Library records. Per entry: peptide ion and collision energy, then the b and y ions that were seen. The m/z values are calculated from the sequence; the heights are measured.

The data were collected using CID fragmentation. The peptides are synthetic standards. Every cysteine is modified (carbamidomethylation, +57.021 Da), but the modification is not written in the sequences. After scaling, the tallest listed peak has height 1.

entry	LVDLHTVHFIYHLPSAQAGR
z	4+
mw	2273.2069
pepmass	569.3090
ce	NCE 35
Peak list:
* 213.160|0.07 [b2]
* 343.683|1.00 [y7++]
* 400.225|0.07 [y8++]
* 431.236|0.04 [y4]
* 458.256|0.07 [b8++]
* 492.598|0.26 [b12+++]
* 499.597|0.07 [y13+++]
* 502.273|0.11 [y5]
* 530.293|0.37 [b13+++]
* 531.790|0.04 [b9++]
* 550.286|0.04 [y10++]
* 589.305|0.19 [y6]
* 606.828|0.11 [y11++]
* 611.988|0.11 [y16+++]
* 649.683|0.15 [y17+++]
* 680.362|0.15 [y12++]
* 686.358|0.74 [y7]
* 721.048|0.11 [y19+++]
* 738.393|0.96 [b12++]
* 794.935|0.96 [b13++]
* 848.950|0.04 [y15++]
//

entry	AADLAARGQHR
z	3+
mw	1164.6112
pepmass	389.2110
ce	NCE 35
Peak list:
* 143.081|0.09 [b2]
* 175.119|0.16 [y1]
* 249.133|0.01 [y4++]
* 258.108|0.15 [b3]
* 312.178|0.17 [y2]
* 327.183|0.04 [y5++]
* 335.188|0.03 [b7++]
* 362.702|0.30 [y6++]
* 363.698|0.04 [b8++]
* 371.193|0.72 [b4]
* 398.220|0.67 [y7++]
* 427.728|0.03 [b9++]
* 440.236|0.01 [y3]
* 442.230|0.04 [b5]
* 454.762|0.38 [y8++]
* 496.257|0.18 [b10++]
* 497.258|0.08 [y4]
* 512.276|1.00 [y9++]
* 513.267|0.70 [b6]
* 547.794|0.23 [y10++]
//

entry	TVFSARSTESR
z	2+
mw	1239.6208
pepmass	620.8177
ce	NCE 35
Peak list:
* 201.123|0.03 [b2]
* 262.151|0.67 [y2]
* 348.192|0.01 [b3]
* 375.201|0.03 [b7++]
* 391.194|0.01 [y3]
* 403.709|0.02 [y7++]
* 447.225|0.02 [y8++]
* 492.241|0.03 [y4]
* 520.760|0.07 [y9++]
* 570.294|0.02 [y10++]
* 579.273|0.14 [y5]
* 662.362|0.05 [b6]
* 749.394|0.01 [b7]
* 806.411|0.02 [y7]
* 850.442|0.04 [b8]
* 979.484|1.00 [b9]
* 1040.512|0.01 [y9]
* 1066.516|0.08 [b10]
//

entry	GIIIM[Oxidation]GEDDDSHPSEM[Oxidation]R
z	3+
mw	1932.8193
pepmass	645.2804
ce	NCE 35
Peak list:
* 284.197|0.13 [b3]
* 318.145|0.01 [y5++]
* 322.154|0.02 [y2]
* 397.281|0.06 [b4]
* 430.190|0.05 [y7++]
* 487.703|0.03 [y8++]
* 544.316|0.14 [b5]
* 545.217|0.07 [y9++]
* 601.338|0.04 [b6]
* 602.730|0.05 [y10++]
* 635.282|0.05 [y5]
* 667.252|0.05 [y11++]
* 695.762|0.55 [y12++]
* 730.380|0.01 [b7]
* 769.280|1.00 [y13++]
* 825.822|0.50 [y14++]
* 859.373|0.01 [y7]
* 882.364|0.36 [y15++]
* 1075.461|0.01 [b10]
//